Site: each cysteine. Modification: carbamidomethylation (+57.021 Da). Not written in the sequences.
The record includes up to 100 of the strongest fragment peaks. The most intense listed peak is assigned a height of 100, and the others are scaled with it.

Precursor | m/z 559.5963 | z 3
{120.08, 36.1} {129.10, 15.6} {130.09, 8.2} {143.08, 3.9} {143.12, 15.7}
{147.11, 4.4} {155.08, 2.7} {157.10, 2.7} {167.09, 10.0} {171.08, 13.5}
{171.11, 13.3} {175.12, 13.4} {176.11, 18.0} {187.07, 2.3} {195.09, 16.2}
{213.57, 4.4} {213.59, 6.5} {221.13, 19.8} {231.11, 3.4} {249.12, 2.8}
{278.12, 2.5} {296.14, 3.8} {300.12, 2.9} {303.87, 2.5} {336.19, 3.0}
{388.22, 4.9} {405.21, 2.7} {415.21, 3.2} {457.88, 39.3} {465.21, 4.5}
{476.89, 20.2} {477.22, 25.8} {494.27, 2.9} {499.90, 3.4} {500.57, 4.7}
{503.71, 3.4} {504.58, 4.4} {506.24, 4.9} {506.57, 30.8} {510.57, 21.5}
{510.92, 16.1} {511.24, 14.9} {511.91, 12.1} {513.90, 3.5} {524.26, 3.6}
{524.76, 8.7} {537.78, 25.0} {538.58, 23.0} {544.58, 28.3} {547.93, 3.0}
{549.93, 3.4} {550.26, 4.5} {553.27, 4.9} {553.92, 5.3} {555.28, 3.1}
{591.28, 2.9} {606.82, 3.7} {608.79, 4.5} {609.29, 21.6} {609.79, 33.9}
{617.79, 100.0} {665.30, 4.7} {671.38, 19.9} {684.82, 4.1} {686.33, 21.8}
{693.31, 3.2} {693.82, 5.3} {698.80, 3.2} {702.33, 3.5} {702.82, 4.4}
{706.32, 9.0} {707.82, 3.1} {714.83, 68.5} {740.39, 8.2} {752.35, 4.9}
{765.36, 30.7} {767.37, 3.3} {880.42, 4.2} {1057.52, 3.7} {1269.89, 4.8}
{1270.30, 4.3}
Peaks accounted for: 120.08 is Imm-F; 129.10 is internal GV-28; 155.08 is internal PG; 157.10 is internal GV; 167.09 is internal GH-28; 175.12 is y1; 195.09 is internal GH; 221.13 is a2; 231.11 is b2-18; 249.12 is b2; 278.12 is internal TGH-18; 296.14 is internal TGH; 336.19 is y7^2; 457.88 is y12^3; 476.89 is y13^3; 477.22 is y13^3+i; 494.27 is y9^2; 503.71 is b8^2; 510.57 is y14^3; 537.78 is y10^2; 553.92 is precursor-17^3; 608.79 is y11-18^2; 609.29 is y11-17^2; 617.79 is y11^2; 671.38 is y7; 686.33 is y12^2; 706.32 is y13-17^2; 714.83 is y13^2; 765.36 is y14^2; 1057.52 is y10-17
Peptide call: FTGHCSCRPGVSGVR [99%]
Formula: C68H109N25O21S2
Share of listed intensity explained: 59%
Bonds covered: 8 of 14
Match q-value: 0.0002
Protein's organism: Homo sapiens
Observed mass: 1675.767 Da

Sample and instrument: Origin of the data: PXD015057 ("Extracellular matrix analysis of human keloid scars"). Origin (species): Homo sapiens. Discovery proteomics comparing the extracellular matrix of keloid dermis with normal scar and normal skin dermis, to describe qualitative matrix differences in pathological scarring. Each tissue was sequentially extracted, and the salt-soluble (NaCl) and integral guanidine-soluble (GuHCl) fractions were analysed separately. Sample details: material: dermis (de-epithelialized skin); extract: 0.5 M sodium chloride (loosely bound ECM fraction). Proteins were cut into peptides with trypsin. The peptides were measured on Q Exactive.